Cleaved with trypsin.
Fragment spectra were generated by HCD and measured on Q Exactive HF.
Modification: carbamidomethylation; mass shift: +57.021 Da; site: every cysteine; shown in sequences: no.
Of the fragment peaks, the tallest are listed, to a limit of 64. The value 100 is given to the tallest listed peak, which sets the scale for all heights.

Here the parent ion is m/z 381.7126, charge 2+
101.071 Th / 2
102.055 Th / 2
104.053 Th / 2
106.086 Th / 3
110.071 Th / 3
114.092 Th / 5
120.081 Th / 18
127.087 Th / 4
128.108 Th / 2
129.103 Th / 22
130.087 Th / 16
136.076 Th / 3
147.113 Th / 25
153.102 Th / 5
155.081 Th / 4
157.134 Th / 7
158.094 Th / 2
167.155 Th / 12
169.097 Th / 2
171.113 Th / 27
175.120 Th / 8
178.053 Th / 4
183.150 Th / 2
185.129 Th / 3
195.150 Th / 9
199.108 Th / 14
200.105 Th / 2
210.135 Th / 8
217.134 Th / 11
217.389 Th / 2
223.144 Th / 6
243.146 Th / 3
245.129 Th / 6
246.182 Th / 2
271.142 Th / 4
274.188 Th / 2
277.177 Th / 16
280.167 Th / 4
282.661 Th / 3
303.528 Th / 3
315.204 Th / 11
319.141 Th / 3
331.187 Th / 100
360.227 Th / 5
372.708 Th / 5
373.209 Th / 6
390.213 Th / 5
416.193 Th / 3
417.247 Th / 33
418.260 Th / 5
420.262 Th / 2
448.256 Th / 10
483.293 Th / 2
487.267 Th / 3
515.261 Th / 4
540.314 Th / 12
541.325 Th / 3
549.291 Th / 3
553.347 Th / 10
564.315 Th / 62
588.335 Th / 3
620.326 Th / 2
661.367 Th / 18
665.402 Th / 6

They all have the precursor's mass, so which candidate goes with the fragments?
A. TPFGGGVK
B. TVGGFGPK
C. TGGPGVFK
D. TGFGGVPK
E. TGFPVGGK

A, peptide TPFGGGVK.

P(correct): 0.99
Peak annotations:
331.187,y7^2
564.315,y6
417.247,y5
171.113,a2
147.113,y1
129.103,y1-18
661.367,y7
120.081,imm F
130.087,y1-17
199.108,b2
217.134,int PF-28
245.129,int PF
372.708,precursor-18^2
360.227,y4
515.261,int PFGGGV
271.142,int GGGV
319.141,int FGGG
282.661,y6^2
416.193,int PFGGG
246.182,y2